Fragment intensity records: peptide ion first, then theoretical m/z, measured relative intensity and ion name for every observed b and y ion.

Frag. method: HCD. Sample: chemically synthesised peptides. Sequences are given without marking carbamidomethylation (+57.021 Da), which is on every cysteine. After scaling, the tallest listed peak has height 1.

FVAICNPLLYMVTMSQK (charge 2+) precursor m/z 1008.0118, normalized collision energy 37
147.113 / 0.05 [y1]
247.144 / 1.00 [b2]
275.171 / 0.05 [y2]
318.181 / 0.64 [b3]
362.203 / 0.24 [y3]
431.265 / 0.03 [b4]
493.244 / 0.14 [y4]
594.292 / 0.26 [y5]
655.846 / 0.01 [y11^2+]
693.360 / 0.12 [y6]
802.392 / 0.01 [b7]
824.400 / 0.10 [y7]
915.476 / 0.01 [b8]
987.464 / 0.12 [y8]
1100.548 / 0.06 [y9]
1213.632 / 0.02 [y10]
1310.685 / 0.07 [y11]
1424.728 / 0.01 [y12]
1584.758 / 0.01 [y13]

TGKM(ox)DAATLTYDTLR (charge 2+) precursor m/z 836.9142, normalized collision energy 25
175.119 / 0.20 [y1]
287.171 / 0.65 [b3]
389.251 / 0.56 [y3]
434.207 / 0.25 [b4]
504.278 / 0.20 [y4]
549.234 / 0.35 [b5]
620.271 / 0.55 [b6]
667.341 / 0.26 [y5]
691.308 / 0.54 [b7]
757.880 / 0.72 [y13^2+]
768.389 / 0.85 [y6]
786.390 / 0.21 [y14^2+]
792.356 / 0.26 [b8]
881.473 / 0.62 [y7]
905.440 / 0.39 [b9]
982.520 / 1.00 [y8]
1006.487 / 0.08 [b10]
1053.557 / 0.87 [y9]
1124.595 / 0.53 [y10]
1239.622 / 0.56 [y11]
1284.578 / 0.09 [b12]
1386.657 / 0.36 [y12]

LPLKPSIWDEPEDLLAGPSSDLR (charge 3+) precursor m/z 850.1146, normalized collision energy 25
211.144 / 0.07 [b2]
288.203 / 0.10 [y2]
324.228 / 0.09 [b3]
337.677 / 0.11 [y6^2+]
590.324 / 0.06 [b10^2+]
674.347 / 0.46 [y6]
685.352 / 0.16 [y13^2+]
731.368 / 1.00 [y7]
760.885 / 0.30 [b13^2+]
802.405 / 0.76 [y8]
807.386 / 0.06 [y15^2+]
817.427 / 0.21 [b14^2+]
873.969 / 0.22 [b15^2+]
909.488 / 0.28 [b16^2+]
915.489 / 0.32 [y9]
937.999 / 0.07 [b17^2+]
1179.641 / 0.18 [b10]
1276.694 / 0.06 [b11]
1369.696 / 0.06 [y13]

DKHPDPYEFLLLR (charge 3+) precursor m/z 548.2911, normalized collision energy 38
175.119 / 0.48 [y1]
201.147 / 0.01 [y3^2+]
239.624 / 0.03 [b4^2+]
244.129 / 0.08 [b2]
257.689 / 0.01 [y4^2+]
288.203 / 0.30 [y2]
297.138 / 0.18 [b5^2+]
331.223 / 0.01 [y5^2+]
345.664 / 0.05 [b6^2+]
381.188 / 0.17 [b3]
401.287 / 0.89 [y3]
427.196 / 0.06 [b7^2+]
478.241 / 0.09 [b4]
491.717 / 0.05 [b8^2+]
514.371 / 0.85 [y4]
525.803 / 0.03 [y8^2+]
565.251 / 0.03 [b9^2+]
593.268 / 0.34 [b5]
661.440 / 1.00 [y5]
690.321 / 0.05 [b6]
790.482 / 0.62 [y6]
853.384 / 0.08 [b7]
953.545 / 0.15 [y7]
982.427 / 0.09 [b8]
1050.598 / 0.10 [y8]
1129.495 / 0.03 [b9]
1165.625 / 0.01 [y9]
1242.579 / 0.01 [b10]
1262.678 / 0.01 [y10]